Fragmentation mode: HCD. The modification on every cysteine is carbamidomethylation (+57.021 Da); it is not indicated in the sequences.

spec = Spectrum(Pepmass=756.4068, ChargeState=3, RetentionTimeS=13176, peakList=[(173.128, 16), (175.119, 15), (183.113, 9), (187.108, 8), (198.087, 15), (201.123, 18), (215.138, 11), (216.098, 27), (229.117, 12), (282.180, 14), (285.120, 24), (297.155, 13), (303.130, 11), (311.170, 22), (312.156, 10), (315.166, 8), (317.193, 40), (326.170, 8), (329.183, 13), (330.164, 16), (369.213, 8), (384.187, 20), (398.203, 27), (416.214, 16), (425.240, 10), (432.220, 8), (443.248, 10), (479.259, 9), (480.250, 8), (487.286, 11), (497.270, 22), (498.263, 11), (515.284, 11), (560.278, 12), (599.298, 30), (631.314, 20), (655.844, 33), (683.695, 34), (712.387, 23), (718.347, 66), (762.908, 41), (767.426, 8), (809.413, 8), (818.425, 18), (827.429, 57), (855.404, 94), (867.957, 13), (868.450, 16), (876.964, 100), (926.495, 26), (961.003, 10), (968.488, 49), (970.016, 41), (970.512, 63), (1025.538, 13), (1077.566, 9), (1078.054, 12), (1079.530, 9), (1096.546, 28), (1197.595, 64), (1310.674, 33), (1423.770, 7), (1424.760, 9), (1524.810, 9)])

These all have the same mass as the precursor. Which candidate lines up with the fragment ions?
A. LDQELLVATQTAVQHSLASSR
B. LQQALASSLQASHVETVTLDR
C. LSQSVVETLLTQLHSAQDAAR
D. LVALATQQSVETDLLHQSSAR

C.

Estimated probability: 0.99
Assignments:
ion	m/z
a2	173.128
y1	175.119
b2-H2O	183.113
internal-SV	187.108
internal-SQ-H2O	198.087
b2	201.123
internal-TL	215.138
internal-SQ	216.098
internal-VE	229.117
internal-SQS-H2O	285.120
internal-QSV-H2O	297.155
internal-SQS	303.130
b3-H2O	311.170
b3-NH3	312.156
internal-QSV	315.166
y3	317.193
b3	329.183
internal-VET	330.164
b4-H2O	398.203
b4	416.214
y4	432.220
internal-VETL	443.248
a5	487.286
b5-H2O	497.270
b5	515.284
y5	560.278
y11++	599.298
y6	631.314
y12++	655.844
y13++	712.387
y7	718.347
y14++	762.908
y15-H2O++	818.425
y15++	827.429
y8	855.404
y16-H2O++	867.957
y16-NH3++	868.450
y16++	876.964
y17++	926.495
y18-H2O++	961.003
y9	968.488
y18++	970.016
y18++ isotope	970.512
y19-NH3++	1025.538
y20++	1077.566
y10-NH3	1079.530
y10	1096.546
y11	1197.595
y12	1310.674
y13	1423.770
y14	1524.810